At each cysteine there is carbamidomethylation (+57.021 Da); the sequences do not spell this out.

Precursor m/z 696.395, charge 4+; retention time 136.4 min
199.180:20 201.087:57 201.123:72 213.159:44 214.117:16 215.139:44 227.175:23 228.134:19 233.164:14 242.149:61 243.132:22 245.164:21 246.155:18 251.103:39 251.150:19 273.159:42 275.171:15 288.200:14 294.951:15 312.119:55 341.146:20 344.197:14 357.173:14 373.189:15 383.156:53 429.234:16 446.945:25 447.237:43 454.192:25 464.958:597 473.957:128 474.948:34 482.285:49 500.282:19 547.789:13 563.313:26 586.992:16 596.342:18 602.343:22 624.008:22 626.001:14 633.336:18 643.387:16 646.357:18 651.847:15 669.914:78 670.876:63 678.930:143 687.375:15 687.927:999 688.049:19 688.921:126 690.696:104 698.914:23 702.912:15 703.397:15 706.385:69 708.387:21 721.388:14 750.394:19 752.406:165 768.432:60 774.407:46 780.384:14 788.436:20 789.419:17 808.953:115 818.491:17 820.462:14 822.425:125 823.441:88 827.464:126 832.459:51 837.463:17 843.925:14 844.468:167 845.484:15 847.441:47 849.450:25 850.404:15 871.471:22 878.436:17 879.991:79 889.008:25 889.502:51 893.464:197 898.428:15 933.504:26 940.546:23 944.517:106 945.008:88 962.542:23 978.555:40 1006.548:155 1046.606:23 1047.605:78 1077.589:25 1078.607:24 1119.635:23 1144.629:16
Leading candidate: [+26.0157]-RWLPAGDALLQMITIHLPSPVTAQK
Confidence in the match: moderate
Peak labels:
275.171,y_2
643.387,y_6
827.464,y_8
940.546,y_9
1077.589,y_10
702.912,y_13++
768.432,y_14++
832.459,y_15++
889.008,y_16++
482.285,b_3
822.425,b_7
893.464,b_8
447.237,b_8++
1006.548,b_9
1119.635,b_10
978.555,b_17++
879.991,y_16-H2O++
788.436,b_14-NH3++
844.468,b_15-H2O++
341.146,internal-PAGD
373.189,internal-LQM
889.502,y_16++ 13C

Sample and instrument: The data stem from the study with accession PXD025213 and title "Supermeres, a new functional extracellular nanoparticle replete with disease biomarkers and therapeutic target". Origin (species): Homo sapiens. enzyme=trypsin. The instrument in this experiment was Q Exactive Plus; ions were fragmented by HCD.